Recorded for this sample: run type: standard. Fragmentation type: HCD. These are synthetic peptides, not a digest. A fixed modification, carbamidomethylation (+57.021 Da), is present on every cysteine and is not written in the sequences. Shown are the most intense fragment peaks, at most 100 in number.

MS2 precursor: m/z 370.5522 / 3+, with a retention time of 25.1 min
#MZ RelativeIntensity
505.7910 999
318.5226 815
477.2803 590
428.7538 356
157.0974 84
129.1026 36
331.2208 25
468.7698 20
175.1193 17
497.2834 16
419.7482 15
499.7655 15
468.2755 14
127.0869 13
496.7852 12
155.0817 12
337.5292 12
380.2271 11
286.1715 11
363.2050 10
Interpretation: VGPPVSLERR [99%]
Mods: none; Share of listed intensity explained: 99%
Fragment matches:
ion	m/z
y9^2	505.7910
y8^3	318.5226
y8^2	477.2803
y7^2	428.7538
b2	157.0974
a2	129.1026
y2	331.2208
y8-NH3^2	468.7698
y1	175.1193
y9-NH3^2	497.2834
y7-H2O^2	419.7482
internal-GP-CO	127.0869
y9-H2O^2	496.7852
internal-GP	155.0817
y9^3	337.5292
y6^2	380.2271
y7^3	286.1715